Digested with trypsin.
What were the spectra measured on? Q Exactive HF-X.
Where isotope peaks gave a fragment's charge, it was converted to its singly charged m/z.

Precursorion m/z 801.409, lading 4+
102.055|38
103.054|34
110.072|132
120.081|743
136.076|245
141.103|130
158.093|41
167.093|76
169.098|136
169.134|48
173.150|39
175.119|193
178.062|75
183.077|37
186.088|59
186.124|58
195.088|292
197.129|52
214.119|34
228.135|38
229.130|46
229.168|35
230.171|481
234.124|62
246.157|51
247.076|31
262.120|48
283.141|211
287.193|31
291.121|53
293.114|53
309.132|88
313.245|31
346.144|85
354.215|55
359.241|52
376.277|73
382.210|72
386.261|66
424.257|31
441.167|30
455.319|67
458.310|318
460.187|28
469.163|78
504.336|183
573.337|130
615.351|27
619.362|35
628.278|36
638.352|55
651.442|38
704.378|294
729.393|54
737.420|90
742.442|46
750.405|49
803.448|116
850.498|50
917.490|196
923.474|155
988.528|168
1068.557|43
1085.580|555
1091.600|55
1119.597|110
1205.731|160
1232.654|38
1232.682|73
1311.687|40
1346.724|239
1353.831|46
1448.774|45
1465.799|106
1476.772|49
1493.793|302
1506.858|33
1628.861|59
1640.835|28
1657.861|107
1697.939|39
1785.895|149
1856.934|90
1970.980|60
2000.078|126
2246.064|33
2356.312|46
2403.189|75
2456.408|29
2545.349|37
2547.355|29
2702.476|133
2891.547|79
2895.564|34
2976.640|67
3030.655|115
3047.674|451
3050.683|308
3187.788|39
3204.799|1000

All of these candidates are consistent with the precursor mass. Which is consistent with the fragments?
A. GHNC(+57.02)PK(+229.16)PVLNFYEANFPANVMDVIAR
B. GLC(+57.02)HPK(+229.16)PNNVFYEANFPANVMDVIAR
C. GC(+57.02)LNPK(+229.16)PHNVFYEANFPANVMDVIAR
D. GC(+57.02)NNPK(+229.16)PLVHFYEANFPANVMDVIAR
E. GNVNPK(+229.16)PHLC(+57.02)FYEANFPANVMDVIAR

Best fit: A
Matched b and y ion counts: 22 for A, 16 for B, 16 for C, 16 for D and 16 for E.

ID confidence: 0.99
Assignments: F immonium 120.081; y10 1085.580; intact tag 230.171; y4 458.310; b11 1493.793; y6 704.378; b2 195.088; Y immonium 136.076; b10 1346.724; int(PAN) 283.141; y8 917.490; y1 175.119; y9 988.528; b6 923.474; b13 1785.895; int(PA) 169.098; H immonium 110.072; int(PA-CO) 141.103; y5 573.337; y7 803.448; b8 1119.597; a11 1465.799; b14 1856.934; b3 309.132; int(VMD) 346.144; b4 469.163; a2 167.093; b9 1232.682; int(PANV) 382.210; int(PK(+229.16)) 455.319; int(NF-CO) 234.124; b15 1970.980; int(AN) 186.088; int(NV-CO) 186.124; a8 1091.600; int(NC(+57.02)PK(+229.16)) 729.393; int(YE) 293.114; b3-H2O 291.121; y3 359.241; int(PV) 197.129; y2 246.157; b11-NH3 1476.772; int(NF) 262.120; int(PV-CO) 169.134; y2-NH3 229.130; y10-NH3 1068.557; y1-NH3 158.093; y11 1232.654; int(LN) 228.135; E immonium 102.055; int(PK(+229.16)PV) 651.442; int(PANVMD) 628.278; int(NV) 214.119; int(MD) 247.076; int(PVLN) 424.257; a4 441.167; int(NVMD) 460.187; int(C(+57.02)PK(+229.16)) 615.351